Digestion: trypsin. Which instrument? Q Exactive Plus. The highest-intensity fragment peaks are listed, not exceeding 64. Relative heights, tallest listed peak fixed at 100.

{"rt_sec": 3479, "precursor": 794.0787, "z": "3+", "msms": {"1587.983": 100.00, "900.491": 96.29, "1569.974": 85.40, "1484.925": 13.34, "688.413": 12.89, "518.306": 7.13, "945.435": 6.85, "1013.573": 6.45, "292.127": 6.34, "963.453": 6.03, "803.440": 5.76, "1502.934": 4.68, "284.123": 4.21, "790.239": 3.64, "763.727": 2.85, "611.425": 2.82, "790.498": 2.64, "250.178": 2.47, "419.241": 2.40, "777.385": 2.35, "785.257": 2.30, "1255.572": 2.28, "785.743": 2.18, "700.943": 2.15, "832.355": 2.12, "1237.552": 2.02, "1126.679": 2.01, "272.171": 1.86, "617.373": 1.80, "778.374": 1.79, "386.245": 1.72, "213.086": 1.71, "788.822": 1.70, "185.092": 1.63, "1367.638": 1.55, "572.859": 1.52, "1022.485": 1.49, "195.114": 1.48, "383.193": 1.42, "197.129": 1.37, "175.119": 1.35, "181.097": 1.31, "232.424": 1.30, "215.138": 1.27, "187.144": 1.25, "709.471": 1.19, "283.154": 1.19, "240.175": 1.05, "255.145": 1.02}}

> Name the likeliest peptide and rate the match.
LTMSTDNSIYQLLPDAVVFPR
Chance of being right: 99%
Other candidates: -

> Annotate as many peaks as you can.
175.12 y1; 187.14 a2; 197.13 b2-H2O; 215.14 b2; 255.15 y2-NH3; 272.17 y2; 284.12 internal PDA; 383.19 internal PDAV; 419.24 y3; 518.31 y4; 617.37 y5; 688.41 y6; 803.44 y7; 832.36 b8-H2O; 900.49 y8; 945.44 b9-H2O; 963.45 b9; 1013.57 y9; 1126.68 y10; 1237.55 b11-NH3; 1367.64 b12